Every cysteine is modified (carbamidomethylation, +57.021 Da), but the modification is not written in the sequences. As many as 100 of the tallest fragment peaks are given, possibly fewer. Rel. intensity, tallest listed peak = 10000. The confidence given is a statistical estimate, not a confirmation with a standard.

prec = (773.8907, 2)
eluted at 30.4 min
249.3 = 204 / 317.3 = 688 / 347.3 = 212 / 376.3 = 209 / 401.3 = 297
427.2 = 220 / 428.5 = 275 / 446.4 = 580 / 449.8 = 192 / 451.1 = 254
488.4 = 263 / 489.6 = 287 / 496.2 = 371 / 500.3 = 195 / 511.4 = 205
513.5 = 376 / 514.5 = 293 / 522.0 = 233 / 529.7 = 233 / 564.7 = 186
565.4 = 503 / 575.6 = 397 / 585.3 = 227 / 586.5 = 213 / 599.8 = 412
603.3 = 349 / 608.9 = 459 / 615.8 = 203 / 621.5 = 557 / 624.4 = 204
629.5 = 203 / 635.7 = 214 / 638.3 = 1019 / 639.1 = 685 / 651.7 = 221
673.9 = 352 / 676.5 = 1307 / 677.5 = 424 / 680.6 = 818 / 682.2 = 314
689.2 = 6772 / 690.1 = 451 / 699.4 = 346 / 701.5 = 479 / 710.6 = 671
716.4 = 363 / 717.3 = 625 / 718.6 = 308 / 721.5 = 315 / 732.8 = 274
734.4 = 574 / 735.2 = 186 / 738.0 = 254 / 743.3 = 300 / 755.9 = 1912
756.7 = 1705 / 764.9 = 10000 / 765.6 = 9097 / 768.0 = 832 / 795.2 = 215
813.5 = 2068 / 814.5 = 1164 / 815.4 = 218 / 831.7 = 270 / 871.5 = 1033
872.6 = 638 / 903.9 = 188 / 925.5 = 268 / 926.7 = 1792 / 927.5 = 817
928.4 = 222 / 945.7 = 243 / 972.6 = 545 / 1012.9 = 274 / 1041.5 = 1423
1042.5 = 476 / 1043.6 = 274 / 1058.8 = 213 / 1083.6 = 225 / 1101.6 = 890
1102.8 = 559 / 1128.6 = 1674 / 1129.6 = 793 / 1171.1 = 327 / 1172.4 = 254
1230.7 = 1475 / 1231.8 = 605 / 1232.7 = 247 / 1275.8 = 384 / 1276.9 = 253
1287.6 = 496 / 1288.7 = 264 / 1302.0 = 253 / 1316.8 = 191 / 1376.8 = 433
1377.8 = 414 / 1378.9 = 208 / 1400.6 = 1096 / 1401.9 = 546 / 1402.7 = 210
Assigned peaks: 764.9 (parent-18^2+) | 689.2 (y12^2+) | 813.5 (y7) | 926.7 (y8) | 1128.6 (y10) | 1230.7 (b11) | 1041.5 (y9) | 676.5 (y6) | 814.5 (y7 13C) | 871.5 (b8) | 638.3 (y11^2+) | 1101.6 (b10) | 927.5 (y8 13C) | 1129.6 (y10 13C) | 317.3 (y3) | 872.6 (b8 13C) | 1231.8 (b11 13C) | 446.4 (y4) | 734.4 (b7) | 621.5 (b6) | 972.6 (b9) | 1287.6 (b12) | 1042.5 (y9 13C) | 1376.8 (y12) | 677.5 (y6 13C) | 1377.8 (y12 13C) | 1275.8 (y11) | 716.4 (b7-18) | 603.3 (b6-18) | 401.3 (b4-18) | 1288.7 (b12 13C) | 488.4 (b5-18) | 1276.9 (y11 13C) | 1083.6 (b10-18)
Suggested sequence: AVTFSDLHTEEGIK
Match confidence: 0.99
Chemical formula: C68H107N17O24 | Monoisotopic mass: 1545.7675 Da | Error: -0.4 ppm | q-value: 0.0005 | Measured neutral mass: 1545.767 Da

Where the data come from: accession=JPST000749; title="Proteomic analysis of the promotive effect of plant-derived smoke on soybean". Recorded for this sample: organism: Glycine max (soybean). Enzymatic digestion was performed using trypsin. The instrument was LTQ Orbitrap. MS2 resolution: low (0.5 m/z tolerance).